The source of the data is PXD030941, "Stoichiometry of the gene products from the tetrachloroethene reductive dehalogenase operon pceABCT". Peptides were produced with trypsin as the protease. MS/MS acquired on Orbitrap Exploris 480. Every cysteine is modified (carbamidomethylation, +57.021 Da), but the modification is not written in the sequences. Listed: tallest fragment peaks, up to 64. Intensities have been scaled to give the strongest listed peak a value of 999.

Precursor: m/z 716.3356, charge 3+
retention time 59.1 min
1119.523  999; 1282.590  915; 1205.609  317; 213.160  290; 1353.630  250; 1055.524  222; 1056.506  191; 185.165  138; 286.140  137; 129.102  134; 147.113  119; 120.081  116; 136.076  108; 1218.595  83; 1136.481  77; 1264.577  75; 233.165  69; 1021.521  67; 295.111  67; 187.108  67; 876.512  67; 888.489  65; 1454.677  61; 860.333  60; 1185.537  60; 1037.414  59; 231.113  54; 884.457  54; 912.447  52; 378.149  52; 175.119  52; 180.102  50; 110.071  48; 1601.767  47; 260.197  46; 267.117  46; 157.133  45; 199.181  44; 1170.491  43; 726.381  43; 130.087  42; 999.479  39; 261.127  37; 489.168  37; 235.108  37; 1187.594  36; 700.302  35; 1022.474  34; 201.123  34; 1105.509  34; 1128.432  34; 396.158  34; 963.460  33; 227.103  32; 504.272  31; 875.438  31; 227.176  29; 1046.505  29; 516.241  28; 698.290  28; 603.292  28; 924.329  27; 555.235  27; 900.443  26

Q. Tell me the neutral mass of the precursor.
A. 2145.985 Da, i.e. (m/z − 1.00728) × 3.

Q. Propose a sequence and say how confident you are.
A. GDIIM[+15.9949]FTAPEGSGEHDDLVK, 98%

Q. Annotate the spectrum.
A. 147.113 = y1, 726.381 = y6, 912.447 = y8, 999.479 = y9, 1056.506 = y10, 1185.537 = y11, 1282.590 = y12, 1353.630 = y13, 1454.677 = y14, 1601.767 = y15, 286.140 = b3, 129.102 = y1-H2O, 130.087 = y1-NH3, 1264.577 = y12-H2O, 378.149 = M[+15.9949]FT-H2O internal, 396.158 = M[+15.9949]FT internal, 110.071 = H immonium, 120.081 = F immonium

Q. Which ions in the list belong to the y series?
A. y1, y6, y8, y9, y10, y11, y12, y13, y14 and y15.